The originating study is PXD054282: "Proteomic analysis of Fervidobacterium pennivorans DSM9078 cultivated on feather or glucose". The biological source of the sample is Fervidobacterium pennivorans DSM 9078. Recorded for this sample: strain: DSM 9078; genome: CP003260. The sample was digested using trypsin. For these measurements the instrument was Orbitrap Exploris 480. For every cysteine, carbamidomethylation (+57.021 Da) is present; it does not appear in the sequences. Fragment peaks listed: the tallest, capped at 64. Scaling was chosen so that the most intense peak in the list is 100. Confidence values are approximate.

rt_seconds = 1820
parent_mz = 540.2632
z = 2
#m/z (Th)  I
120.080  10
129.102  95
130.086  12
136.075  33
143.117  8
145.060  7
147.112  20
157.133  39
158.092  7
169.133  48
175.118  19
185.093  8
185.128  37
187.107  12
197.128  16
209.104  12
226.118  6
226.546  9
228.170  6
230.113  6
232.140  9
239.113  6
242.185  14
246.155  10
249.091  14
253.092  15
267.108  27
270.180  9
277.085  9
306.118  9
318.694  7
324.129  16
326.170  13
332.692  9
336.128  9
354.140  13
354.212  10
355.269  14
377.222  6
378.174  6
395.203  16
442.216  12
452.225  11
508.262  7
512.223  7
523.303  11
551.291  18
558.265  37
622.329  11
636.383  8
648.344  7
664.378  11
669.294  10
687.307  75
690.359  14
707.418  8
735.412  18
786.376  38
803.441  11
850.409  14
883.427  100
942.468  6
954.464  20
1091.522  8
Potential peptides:
* M[Oxidation]EINAQMVK, probable, 90%
Modifications: oxidation on M1 | Theoretical neutral mass: 1078.5151 Da | Precursor error: -3.0 ppm | From protein: Elongation factor Ts (tsf, H9UB54) | Position in protein: 1-9 | Protein's organism: Fervidobacterium pennivorans | Order not fixed by the main ion series: M1-E2, N4-Q6, M7-V8
Marked peaks: 129.102 [y_1-H2O]; 130.086 [y_1-NH3]; 147.112 [y_1]; 228.170 [y_2-H2O]; 249.091 [a_2]; 277.085 [b_2]; 326.170 [b_3-CH4SO]; 377.222 [y_3]; 508.262 [prec-CH4SO(2+)]; 690.359 [y_6]; 803.441 [y_7]
Likely interfering peptide: LAVKDHAPVEYYGR, 3+, precursor 539.95. Ions: 175.118 [y_1]; 185.128 [b_2]; 232.140 [y_2]; 395.203 [y_3]; 558.265 [y_4]; 664.378 [b_6]; 687.307 [y_5]; 735.412 [b_7]; 786.376 [y_6]; 883.427 [y_7]; 954.464 [y_8]; 1091.522 [y_9]